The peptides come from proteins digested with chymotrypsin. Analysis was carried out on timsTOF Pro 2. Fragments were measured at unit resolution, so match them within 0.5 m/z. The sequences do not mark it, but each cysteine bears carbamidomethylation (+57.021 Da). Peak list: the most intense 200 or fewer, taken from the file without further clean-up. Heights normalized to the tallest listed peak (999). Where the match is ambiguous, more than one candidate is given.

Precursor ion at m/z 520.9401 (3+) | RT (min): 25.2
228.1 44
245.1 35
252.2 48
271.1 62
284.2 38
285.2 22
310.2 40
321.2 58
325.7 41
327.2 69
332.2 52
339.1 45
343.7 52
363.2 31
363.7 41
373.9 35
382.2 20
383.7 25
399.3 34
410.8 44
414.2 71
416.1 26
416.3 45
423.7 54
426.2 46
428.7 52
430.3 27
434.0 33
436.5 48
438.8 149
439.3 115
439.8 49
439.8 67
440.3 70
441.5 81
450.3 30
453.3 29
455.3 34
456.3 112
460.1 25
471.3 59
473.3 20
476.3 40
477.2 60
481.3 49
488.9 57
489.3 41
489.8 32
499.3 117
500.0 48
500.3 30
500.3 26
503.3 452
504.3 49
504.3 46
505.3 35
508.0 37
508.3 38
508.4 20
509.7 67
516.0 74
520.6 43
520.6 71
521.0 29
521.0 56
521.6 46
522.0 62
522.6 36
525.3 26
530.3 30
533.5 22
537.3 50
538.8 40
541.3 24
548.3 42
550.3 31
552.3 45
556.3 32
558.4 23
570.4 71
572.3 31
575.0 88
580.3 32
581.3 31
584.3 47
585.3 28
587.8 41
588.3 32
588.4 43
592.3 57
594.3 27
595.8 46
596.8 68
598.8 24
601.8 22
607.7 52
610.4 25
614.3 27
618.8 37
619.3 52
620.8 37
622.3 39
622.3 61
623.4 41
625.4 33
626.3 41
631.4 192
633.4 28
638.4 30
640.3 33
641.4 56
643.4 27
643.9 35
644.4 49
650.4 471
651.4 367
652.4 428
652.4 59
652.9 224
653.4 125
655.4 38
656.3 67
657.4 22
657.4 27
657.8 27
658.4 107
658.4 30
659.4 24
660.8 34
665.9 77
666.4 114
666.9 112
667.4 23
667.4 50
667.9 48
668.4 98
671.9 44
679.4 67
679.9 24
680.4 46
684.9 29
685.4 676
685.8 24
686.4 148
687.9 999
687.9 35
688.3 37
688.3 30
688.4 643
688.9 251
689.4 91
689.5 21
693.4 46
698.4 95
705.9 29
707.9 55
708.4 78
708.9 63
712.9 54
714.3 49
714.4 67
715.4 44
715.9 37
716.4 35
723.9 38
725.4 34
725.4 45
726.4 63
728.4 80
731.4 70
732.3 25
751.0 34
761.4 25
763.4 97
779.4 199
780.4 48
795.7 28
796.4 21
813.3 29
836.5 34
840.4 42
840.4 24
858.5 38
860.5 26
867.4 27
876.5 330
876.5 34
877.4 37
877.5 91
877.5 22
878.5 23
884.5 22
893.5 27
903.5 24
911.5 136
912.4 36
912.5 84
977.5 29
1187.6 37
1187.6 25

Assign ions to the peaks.
* 416.3 = y3
* 503.3 = y4
* 650.4 = y5
* 779.4 = y6
* 876.5 = y7
* 438.8 = y7++
* 977.5 = y8
* 652.4 = y11++
* 687.9 = y12++
* 471.3 = b5
* 584.3 = b6
* 685.4 = b7
* 911.5 = b9
* 456.3 = b9++
* 668.4 = b7-NH3
* 504.3 = y4 iso1
* 780.4 = y6 iso1
* 912.4 = b9 iso1

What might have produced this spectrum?
DAAGRLTPEFSQRL
Probability: 99%
Not ruled out: none in contention

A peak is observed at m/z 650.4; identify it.
That's y5 at m/z 650.4, in other words the last 5 residues (FSQRL), charge 1+.

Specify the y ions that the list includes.
y3, y4, y5, y6, y7, y8, y11 and y12.